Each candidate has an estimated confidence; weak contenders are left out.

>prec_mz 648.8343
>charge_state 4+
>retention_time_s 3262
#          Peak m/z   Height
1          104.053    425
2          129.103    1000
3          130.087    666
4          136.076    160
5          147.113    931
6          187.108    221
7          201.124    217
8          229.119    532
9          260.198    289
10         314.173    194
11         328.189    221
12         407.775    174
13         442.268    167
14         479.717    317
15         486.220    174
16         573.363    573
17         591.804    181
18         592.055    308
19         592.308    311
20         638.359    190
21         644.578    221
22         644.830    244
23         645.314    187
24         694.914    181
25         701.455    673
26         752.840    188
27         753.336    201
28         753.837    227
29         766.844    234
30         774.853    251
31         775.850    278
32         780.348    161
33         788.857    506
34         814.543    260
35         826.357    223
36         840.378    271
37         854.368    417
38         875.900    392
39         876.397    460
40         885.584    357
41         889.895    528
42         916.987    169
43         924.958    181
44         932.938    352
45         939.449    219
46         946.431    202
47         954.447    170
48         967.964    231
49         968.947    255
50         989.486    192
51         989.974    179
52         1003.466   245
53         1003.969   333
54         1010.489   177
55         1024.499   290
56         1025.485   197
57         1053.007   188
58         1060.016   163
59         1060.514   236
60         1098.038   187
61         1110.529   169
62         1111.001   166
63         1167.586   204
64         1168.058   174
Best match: LDVAAEYSVSMLSTAMALKEALIK and a potassium ion in place of a proton (+37.956 Da), position not fixed by the fragments
Est. probability: 40%
Ion assignments: y1-H2O 129.103, y1 147.113, y6 701.455, y1-NH3 130.087, y5 573.363, b2 229.119, imm. M 104.053, y8 885.584, y22++++ 2nd isotope 592.308, y22++++ isotope 592.055, y2 260.198, y7 814.543, precursor-NH3++++ isotope 644.830, precursor-NH3++++ 644.578, b3 328.189, a2 201.124, internal-EAL 314.173, y13++ 694.914, y22++++ 591.804, b19++ 1010.489, y7++ 407.775, b21++ 1110.529, internal-ALKE 442.268, imm. Y 136.076

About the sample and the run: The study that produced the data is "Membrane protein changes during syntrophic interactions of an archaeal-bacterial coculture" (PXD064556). The study covers Nitratidesulfovibrio vulgaris str. Hildenborough and Methanococcus maripaludis S2. The enzyme used for digestion was trypsin. Instrument = Orbitrap Exploris 480; fragmentation = HCD.